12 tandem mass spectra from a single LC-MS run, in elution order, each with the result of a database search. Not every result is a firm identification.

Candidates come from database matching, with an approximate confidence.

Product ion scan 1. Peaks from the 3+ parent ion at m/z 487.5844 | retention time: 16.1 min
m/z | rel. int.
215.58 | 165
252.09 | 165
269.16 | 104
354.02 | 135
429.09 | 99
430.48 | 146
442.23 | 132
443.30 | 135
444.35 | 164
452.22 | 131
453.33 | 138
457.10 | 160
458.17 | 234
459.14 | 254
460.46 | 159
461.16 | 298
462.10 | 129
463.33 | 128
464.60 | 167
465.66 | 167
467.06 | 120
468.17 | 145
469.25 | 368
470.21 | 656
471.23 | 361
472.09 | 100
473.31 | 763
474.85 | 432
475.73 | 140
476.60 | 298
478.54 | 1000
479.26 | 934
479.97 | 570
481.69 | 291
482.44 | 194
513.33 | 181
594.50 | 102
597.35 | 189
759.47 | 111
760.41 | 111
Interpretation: RQLDC[Carbamidomethyl]VSGDRVR (0.90)
Intensity explained: 11% | Residues whose order the peaks leave open: R1-D4, C5-R10, V11-R12
Ions assigned: 474.85 -> y8^2+; 513.33 -> b4; 594.50 -> b10^2+; 430.48 -> b7^2+ or y3; 481.69 -> p-H2O^3+

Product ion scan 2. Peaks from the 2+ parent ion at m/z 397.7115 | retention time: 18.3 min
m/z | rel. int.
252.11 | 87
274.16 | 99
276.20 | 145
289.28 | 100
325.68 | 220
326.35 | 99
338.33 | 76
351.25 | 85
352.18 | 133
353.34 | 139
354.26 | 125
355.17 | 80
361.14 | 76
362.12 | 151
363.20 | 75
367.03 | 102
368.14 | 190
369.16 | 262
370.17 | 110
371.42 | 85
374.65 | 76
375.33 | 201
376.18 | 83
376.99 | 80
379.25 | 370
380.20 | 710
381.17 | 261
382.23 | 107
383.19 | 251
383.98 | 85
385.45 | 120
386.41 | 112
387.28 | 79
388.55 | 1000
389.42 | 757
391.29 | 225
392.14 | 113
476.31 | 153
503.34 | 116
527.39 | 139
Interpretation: GSFQVTR (0.85)
Intensity explained: 21% | Residues whose order the peaks leave open: G1-F3, T6-R7
Ions assigned: 276.20 -> y2 +TR; 375.33 -> y3 +V; 503.34 -> y4 +Q; 274.16 -> b3-H2O; 388.55 -> p-H2O^2+

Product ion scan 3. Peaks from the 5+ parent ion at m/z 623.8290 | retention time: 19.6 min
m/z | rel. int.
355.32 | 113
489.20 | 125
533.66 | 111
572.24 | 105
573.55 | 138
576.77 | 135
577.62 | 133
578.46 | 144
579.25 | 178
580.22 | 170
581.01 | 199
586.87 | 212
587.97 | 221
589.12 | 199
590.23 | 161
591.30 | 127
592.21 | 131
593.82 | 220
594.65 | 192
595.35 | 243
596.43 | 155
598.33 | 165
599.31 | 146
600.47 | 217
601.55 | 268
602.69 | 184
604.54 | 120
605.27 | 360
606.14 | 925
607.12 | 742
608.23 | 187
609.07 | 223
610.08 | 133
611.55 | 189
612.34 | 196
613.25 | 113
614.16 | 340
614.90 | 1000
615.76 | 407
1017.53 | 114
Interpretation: no reliable match

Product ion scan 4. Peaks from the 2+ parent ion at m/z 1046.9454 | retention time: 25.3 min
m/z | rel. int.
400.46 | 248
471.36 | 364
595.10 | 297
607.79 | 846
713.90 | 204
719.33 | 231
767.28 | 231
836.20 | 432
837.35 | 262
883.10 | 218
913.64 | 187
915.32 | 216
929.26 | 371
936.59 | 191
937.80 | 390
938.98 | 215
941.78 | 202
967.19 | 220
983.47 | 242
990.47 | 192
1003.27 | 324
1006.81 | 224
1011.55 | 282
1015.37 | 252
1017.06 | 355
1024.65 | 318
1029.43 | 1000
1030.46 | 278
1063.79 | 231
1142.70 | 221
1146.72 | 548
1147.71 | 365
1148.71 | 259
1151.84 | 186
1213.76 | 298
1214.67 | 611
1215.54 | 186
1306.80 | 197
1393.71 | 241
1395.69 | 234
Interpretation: TSSYSSSSC[Carbamidomethyl]PLGC[Carbamidomethyl]TM[Oxidation]APGAR (0.90)
Intensity explained: 26% | Residues whose order the peaks leave open: T1-S7, P10-L11, T14-M15, P17-R20
Ions assigned: 400.46 -> y4; 471.36 -> y5 +A; 719.33 -> y7 +TM[Oxidation]; 936.59 -> y9 +GC[Carbamidomethyl]; 1146.72 -> y11 +PL; 1306.80 -> y12 +C[Carbamidomethyl]; 1393.71 -> y13 +S; 1214.67 -> b12; 1147.71 -> y11 isotope; 1215.54 -> b12 isotope

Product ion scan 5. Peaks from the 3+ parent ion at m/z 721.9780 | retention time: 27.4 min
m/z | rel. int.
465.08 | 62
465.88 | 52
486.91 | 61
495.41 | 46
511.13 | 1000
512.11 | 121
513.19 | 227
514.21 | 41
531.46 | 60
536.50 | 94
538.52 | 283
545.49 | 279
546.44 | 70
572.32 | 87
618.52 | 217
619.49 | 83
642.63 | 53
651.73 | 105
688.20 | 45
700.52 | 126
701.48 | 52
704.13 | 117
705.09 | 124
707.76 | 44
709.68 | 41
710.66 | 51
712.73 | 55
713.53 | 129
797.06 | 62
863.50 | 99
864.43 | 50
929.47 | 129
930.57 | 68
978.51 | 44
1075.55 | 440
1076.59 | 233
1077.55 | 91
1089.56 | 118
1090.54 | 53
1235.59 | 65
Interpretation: SKC[Carbamidomethyl]HESTVC[Carbamidomethyl]PDYQSYFR (0.99)
Intensity explained: 55% | Residues whose order the peaks leave open: S1-H4, E5-V8, S14-R17
Ions assigned: 572.32 -> y4; 700.52 -> y5 +Q; 863.50 -> y6 +Y; 978.51 -> y7 +D; 1075.55 -> y8 +P; 538.52 -> y8^2+; 1235.59 -> y9 +C[Carbamidomethyl]; 618.52 -> y9^2+; 513.19 -> b4; 929.47 -> b8; 1089.56 -> b9 +C[Carbamidomethyl]; 545.49 -> b9^2+; 651.73 -> b11^2+ +PD; 797.06 -> b13^2+ +YQ; 536.50 -> b9-H2O^2+; 514.21 -> b4 isotope; 701.48 -> y5 isotope; 864.43 -> y6 isotope; 930.57 -> b8 isotope; 1076.59 -> y8 isotope; 1090.54 -> b9 isotope

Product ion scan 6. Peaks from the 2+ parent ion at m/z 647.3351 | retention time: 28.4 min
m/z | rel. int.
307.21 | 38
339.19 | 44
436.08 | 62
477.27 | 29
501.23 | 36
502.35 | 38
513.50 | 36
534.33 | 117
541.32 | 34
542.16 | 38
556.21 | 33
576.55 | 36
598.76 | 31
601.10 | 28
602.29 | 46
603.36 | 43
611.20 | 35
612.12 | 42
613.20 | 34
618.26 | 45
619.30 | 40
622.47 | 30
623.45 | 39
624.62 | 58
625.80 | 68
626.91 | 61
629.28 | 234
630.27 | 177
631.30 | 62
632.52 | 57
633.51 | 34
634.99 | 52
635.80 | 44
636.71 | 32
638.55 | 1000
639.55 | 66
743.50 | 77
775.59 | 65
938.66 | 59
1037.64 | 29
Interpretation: QQVYQLGGIC[Carbamidomethyl]K (0.90)
Intensity explained: 56% | Residues whose order the peaks leave open: Q5-L6, G8-I9, C10-K11
Ions assigned: 307.21 -> y2 +C[Carbamidomethyl]K; 477.27 -> y4 +GI; 534.33 -> y5 +G; 775.59 -> y7 +QL; 938.66 -> y8 +Y; 1037.64 -> y9 +V; 339.19 -> b3-NH3; 501.23 -> b4-H2O; 502.35 -> b4-NH3; 629.28 -> b5-H2O; 743.50 -> b6-NH3; 638.55 -> p-H2O^2+

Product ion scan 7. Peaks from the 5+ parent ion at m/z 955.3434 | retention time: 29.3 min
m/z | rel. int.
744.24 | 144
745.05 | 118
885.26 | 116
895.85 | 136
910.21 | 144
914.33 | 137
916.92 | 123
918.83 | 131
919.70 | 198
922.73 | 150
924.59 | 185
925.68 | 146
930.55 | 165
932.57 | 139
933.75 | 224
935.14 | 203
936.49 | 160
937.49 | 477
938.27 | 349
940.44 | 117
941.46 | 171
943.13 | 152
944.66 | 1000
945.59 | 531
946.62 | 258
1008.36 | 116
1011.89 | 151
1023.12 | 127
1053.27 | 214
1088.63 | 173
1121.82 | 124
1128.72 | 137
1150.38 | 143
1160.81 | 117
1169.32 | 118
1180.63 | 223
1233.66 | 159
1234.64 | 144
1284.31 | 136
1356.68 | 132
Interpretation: no confident match

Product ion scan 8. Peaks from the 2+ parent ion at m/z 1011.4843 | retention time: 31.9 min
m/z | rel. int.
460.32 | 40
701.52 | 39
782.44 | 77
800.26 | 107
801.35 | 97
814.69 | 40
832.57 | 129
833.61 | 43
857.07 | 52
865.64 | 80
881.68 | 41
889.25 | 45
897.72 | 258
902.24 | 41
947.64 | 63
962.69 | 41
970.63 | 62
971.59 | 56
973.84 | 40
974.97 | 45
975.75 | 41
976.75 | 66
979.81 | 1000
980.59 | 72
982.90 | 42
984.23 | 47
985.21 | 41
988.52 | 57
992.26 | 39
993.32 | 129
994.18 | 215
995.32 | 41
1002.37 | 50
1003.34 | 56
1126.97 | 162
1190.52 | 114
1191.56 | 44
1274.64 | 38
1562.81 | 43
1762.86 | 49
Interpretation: LDNSRDLNM[Oxidation]DC[Carbamidomethyl]IVAEIK (0.90)
Intensity explained: 21% | Residues whose order the peaks leave open: L1-D2, N3-D6, L7-M9, C11-V13, A14-E15, I16-K17
Ions assigned: 460.32 -> y4; 832.57 -> y7 +C[Carbamidomethyl]IV; 947.64 -> y8 +D; 897.72 -> y15^2+; 701.52 -> b6; 1190.52 -> b10; 1562.81 -> b13 +C[Carbamidomethyl]IV; 1762.86 -> b15 +AE; 833.61 -> y7 isotope

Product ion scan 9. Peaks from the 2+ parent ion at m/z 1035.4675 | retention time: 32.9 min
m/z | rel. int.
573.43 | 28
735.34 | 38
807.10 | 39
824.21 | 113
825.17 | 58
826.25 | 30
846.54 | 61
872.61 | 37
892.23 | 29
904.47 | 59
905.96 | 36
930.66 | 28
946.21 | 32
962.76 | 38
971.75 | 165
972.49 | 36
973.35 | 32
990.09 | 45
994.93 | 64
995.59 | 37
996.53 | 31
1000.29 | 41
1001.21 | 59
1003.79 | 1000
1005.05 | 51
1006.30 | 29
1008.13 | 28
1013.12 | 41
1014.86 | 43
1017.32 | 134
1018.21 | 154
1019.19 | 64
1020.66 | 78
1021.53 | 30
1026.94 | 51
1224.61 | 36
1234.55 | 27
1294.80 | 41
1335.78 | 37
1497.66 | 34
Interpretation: M[Oxidation]DNSRDLNM[Oxidation]DC[Carbamidomethyl]IIAEIK (0.90)
Intensity explained: 10% | Residues whose order the peaks leave open: M1-D2, N3-D6, L7-D10, C11-I12, I13-K17
Ions assigned: 573.43 -> y5; 846.54 -> y7 +C[Carbamidomethyl]I; 1335.78 -> y11; 904.47 -> y15^2+; 735.34 -> b6; 1224.61 -> b10; 1497.66 -> b12 +C[Carbamidomethyl]I

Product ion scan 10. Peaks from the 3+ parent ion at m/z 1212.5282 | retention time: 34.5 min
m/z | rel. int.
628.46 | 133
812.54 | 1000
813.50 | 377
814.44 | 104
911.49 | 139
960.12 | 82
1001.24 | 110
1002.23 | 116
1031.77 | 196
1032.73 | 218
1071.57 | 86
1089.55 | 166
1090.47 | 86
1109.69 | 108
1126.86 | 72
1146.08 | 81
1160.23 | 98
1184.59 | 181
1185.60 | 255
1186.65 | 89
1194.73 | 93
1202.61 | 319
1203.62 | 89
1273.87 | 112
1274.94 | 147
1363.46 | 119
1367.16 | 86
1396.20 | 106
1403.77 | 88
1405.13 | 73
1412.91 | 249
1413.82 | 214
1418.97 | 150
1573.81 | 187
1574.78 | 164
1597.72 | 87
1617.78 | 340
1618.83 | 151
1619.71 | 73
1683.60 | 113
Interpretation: SLLENEDC[Carbamidomethyl]KLPC[Carbamidomethyl]NPC[Carbamidomethyl]STPSC[Carbamidomethyl]TTC[Carbamidomethyl]VPSPC[Carbamidomethyl]VPR (0.90)
Intensity explained: 68% | Residues whose order the peaks leave open: S1-L2, L3-K9, P11-N13, P14-T17, P18-T22, P25-S26, P27-R31
Ions assigned: 628.46 -> y5; 812.54 -> y7 +PS; 911.49 -> y8 +V; 1071.57 -> y9 +C[Carbamidomethyl]; 1617.78 -> y14; 1146.08 -> y29^3+; 1089.55 -> b9; 1202.61 -> b10 +L; 1573.81 -> b13 +PC[Carbamidomethyl]N; 1363.46 -> b23^2+; 1412.91 -> b24^2+ +V; 1160.23 -> y20-H2O^2+; 1184.59 -> b10-H2O; 1185.60 -> b10-NH3; 1001.24 -> b17-H2O^2+; 1403.77 -> b24-H2O^2+; 813.50 -> y7 isotope; 1090.47 -> b9 isotope; 1186.65 -> b10-NH3 isotope; 1203.62 -> b10 isotope; 1574.78 -> b13 isotope; 1618.83 -> y14 isotope

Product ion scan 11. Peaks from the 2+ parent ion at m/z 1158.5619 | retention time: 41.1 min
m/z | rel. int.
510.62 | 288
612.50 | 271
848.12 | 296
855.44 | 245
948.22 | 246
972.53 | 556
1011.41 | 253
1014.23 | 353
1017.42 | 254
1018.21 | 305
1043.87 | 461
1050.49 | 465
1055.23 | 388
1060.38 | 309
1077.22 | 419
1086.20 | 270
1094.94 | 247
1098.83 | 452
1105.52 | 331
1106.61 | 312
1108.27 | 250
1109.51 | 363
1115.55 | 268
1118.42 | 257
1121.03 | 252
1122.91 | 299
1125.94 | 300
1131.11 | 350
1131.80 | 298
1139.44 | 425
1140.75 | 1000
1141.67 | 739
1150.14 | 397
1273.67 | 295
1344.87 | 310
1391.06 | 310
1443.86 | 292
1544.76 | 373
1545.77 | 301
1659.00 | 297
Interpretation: C[Carbamidomethyl]KLEGAIAEAEQQGEAALNDAK (0.60)
Ions assigned: 1273.67 -> y12; 1344.87 -> y13 +A; 1544.76 -> y15 +AE; 972.53 -> b9; 1043.87 -> b10 +A; 1545.77 -> y15 isotope

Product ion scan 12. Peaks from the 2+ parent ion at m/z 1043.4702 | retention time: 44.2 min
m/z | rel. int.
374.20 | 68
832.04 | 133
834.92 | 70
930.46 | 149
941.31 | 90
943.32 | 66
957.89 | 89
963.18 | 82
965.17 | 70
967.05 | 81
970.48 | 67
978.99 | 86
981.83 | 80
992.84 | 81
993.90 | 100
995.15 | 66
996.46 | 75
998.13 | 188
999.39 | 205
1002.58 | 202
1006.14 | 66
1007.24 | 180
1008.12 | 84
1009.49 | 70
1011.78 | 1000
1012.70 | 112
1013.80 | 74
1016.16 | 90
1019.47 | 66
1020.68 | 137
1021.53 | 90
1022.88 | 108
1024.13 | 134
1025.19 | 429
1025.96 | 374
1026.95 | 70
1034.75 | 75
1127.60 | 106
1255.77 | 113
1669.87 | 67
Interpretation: [Gln->pyro-Glu]-QDM[Oxidation]AC[Carbamidomethyl]LLKEYQEVMNSK (0.90)
Intensity explained: 14% | Residues whose order the peaks leave open: Q1-D2, A4-L7, E9-S16
Ions assigned: 1127.60 -> y9; 1255.77 -> y10 +K; 930.46 -> y15^2+; 374.20 -> b3 +[Gln->pyro-Glu]-QDM[Oxidation]; 970.48 -> b16^2+; 978.99 -> y16-H2O^2+; 941.31 -> b8-H2O; 1034.75 -> p-H2O^2+

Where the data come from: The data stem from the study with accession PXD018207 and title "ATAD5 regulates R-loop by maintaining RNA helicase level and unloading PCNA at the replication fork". Taxonomy: Homo sapiens. The study asks how ATAD5, a PCNA unloader, limits R-loops at transcription-replication conflicts. Strep-tagged ATAD5 was pulled down from nuclear extracts of transfected HEK293T cells and compared with mock pull-downs to identify interacting proteins such as RNA helicases. Sample details: strain: HEK293T; material: nuclear extract; extract: Strep-Tactin pull-down. Proteolytic enzyme: trypsin. The peptide ions were fragmented by CID; the mass spectrometer was Orbitrap Fusion Lumos. Low-resolution MS/MS; allow 0.5 m/z on fragment masses.